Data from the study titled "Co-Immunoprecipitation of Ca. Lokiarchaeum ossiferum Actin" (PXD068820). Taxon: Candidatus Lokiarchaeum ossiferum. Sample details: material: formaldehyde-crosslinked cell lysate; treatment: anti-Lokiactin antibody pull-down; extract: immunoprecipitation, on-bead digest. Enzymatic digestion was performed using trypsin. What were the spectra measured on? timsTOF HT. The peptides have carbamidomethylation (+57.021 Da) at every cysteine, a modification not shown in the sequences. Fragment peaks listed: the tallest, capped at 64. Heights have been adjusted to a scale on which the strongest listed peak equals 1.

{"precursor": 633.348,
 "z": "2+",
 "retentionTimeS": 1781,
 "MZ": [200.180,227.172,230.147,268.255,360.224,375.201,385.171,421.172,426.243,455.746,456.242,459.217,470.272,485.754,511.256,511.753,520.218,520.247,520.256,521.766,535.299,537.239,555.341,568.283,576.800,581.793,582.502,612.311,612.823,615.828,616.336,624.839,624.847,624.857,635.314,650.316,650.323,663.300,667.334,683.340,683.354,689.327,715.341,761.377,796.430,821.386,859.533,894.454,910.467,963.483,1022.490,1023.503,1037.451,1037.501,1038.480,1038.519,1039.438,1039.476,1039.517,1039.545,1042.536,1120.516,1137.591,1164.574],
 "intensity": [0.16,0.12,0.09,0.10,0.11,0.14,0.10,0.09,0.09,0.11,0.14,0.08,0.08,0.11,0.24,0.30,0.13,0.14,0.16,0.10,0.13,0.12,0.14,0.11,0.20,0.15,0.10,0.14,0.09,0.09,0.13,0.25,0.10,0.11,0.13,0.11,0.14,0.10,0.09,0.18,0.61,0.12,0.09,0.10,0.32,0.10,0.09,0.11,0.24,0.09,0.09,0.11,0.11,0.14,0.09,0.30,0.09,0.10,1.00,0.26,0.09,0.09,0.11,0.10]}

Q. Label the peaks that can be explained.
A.
| m/z | ion |
|---|---|
| 360.224 | y3 +VNK |
| 612.311 | y5 +DH |
| 683.340 | y6 +A |
| 796.430 | y7 +I |
| 910.467 | y8 +N |
| 455.746 | y8²⁺ |
| 1039.517 | y9 +E |
| 520.256 | y9²⁺ |
| 576.800 | y10²⁺ +I |
| 227.172 | b2 +LI |
| 1022.490 | y9-NH3 |
| 511.256 | y9-H2O²⁺ |
| 511.753 | y9-NH3²⁺ |
| 568.283 | y10-NH3²⁺ |
| 624.839 | p-NH3²⁺ |

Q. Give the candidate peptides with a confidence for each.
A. LIENIADHVNK
Confidence: firm

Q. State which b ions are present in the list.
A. b2.